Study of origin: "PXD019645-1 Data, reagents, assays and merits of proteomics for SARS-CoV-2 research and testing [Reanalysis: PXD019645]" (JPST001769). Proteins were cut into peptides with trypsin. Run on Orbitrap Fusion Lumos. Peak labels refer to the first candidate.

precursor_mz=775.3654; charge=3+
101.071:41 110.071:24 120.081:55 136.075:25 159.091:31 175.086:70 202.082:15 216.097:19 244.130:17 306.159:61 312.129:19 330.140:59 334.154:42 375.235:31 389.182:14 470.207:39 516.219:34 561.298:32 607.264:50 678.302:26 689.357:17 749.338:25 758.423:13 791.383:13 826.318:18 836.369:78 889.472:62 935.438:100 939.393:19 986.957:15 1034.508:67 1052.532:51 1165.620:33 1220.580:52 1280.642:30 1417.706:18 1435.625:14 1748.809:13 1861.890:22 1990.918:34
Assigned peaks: 375.24 -> y_3 +LSR, 561.30 -> y_5 +AD, 689.36 -> y_6 +Q, 889.47 -> y_8 +IS, 1052.53 -> y_9 +Y, 1165.62 -> y_10 +L, 1280.64 -> y_11 +D, 1417.71 -> y_12 +H, 1748.81 -> y_15 +DTD, 1861.89 -> y_16 +L, 1990.92 -> y_17 +E, 334.15 -> b_2 +FW, 1435.63 -> b_11, 986.96 -> y_17-H2O²⁺, 306.16 -> a_2, 216.10 -> internal-SQ, 101.07 -> imm. Q, 110.07 -> imm. H, 120.08 -> imm. F, 136.08 -> imm. Y, 159.09 -> imm. W
What it could be:
1. FWELDTDHDLYISQADLSR	confident
Mods: none | Chemical formula: C104H150N26O35 | Monoisotopic mass: 2323.0757 Da | Precursor error: -0.6 ppm | Explained intensity: 48% | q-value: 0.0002 | Observed mass: 2323.074 Da